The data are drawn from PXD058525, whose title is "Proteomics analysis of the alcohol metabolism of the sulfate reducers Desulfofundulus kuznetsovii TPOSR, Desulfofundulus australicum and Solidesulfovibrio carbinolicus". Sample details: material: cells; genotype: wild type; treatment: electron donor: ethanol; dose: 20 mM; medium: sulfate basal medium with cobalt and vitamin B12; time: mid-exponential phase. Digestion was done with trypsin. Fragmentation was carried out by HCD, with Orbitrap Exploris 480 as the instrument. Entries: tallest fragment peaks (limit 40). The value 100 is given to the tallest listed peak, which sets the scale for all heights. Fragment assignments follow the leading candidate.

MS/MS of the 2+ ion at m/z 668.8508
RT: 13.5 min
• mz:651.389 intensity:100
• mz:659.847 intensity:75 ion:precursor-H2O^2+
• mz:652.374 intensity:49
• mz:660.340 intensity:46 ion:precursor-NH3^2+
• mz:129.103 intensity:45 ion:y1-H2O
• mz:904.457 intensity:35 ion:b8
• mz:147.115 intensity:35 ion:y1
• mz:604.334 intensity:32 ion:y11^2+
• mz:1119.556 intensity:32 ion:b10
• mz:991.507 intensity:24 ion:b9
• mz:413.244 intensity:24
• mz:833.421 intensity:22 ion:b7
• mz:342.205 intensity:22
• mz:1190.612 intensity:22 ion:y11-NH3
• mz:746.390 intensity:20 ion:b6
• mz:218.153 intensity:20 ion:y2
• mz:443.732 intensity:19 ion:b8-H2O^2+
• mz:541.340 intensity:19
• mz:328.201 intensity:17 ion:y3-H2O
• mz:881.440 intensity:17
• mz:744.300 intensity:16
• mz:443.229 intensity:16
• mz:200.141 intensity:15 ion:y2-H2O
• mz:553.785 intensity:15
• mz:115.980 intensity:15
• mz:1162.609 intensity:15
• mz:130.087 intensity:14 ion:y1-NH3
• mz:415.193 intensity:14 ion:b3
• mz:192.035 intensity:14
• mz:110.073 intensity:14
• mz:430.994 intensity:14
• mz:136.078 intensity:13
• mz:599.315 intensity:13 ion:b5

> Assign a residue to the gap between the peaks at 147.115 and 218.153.
The peaks are 71.038 apart, matching alanine (A) with residue mass 71.037.

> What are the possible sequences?
  ERELAFSASQAK | almost certain

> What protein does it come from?
histidine kinase (C3Y92_06260, A0A4P6HI88, Solidesulfovibrio carbinolicus), residues 256 to 267.

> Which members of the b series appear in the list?
b3, b5, b6, b7, b8, b9 and b10.

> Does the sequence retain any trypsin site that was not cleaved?
It contains 1, located after R2.